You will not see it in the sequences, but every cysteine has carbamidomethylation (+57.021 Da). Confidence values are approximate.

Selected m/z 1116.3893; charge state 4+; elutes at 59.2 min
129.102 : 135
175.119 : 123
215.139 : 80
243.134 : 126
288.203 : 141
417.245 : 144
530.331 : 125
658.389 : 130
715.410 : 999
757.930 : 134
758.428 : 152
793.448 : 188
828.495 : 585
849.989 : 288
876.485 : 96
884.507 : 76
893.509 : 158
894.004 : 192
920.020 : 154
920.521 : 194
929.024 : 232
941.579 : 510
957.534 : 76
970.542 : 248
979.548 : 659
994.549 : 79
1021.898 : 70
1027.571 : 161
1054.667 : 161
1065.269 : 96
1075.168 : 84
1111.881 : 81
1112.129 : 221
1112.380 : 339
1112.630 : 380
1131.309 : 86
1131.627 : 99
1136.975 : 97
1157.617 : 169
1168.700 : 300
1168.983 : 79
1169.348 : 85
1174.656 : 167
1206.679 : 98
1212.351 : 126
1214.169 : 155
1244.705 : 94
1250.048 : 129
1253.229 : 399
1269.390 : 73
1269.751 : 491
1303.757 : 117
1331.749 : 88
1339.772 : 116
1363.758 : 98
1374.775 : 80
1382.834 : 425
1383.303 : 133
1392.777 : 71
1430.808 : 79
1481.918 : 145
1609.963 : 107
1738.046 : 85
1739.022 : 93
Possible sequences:
- ELVKYTNHFRILALSATPGSDIKAVQQVITNLLIGQIELR (0.99)
Modifications: none
Precursor mass error: +3.8 ppm
Explained intensity: 85%
Cleavages seen: 23 of 39
Protein match: Fanconi anemia group M protein (FANCM, Q8IYD8)
Residues: 231-270
Species: Homo sapiens
Neutral mass: 4461.528 Da
Stretches of unproven order: E1-L2, V3-K4, Y5-L12, P18-D21, I22-Q26
Fragment ions: 175.12 y1 | 288.20 y2 | 417.25 y3 | 530.33 y4 | 658.39 y5 | 715.41 y6 | 828.50 y7 | 941.58 y8 | 1054.67 y9 | 1168.70 y10 | 1269.75 y11 | 1382.83 y12 | 1481.92 y13 | 1609.96 y14 | 1075.17 y19^2 | 1253.23 y23^2 | 1303.76 y24^2 | 1331.75 y36^3 | 243.13 b2 | 757.93 b12^2 | 793.45 b13^2 | 849.99 b14^2 | 893.51 b15^2 | 929.02 b16^2 | 979.55 b17^2 | 1157.62 b21^2 | 994.55 b27^3 | 1027.57 b28^3 | 1065.27 b29^3 | 1174.66 b32^3 | 1212.35 b33^3 | 1250.05 b34^3 | 1244.71 y23-NH3^2 | 1430.81 y27-NH3^2 | 884.51 b15-H2O^2 | 920.02 b16-H2O^2 | 970.54 b17-H2O^2 | 215.14 a2 | 1111.88 precursor-H2O^4 | 1112.13 precursor-NH3^4 | 758.43 b12^2 isotope | 894.00 b15^2 isotope | 920.52 b16-H2O^2 isotope | 1112.38 precursor-NH3^4 isotope | 1112.63 precursor-NH3^4 2nd isotope

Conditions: The sample comes from Homo sapiens. The digesting enzyme was trypsin. Spectra were acquired by HCD fragmentation.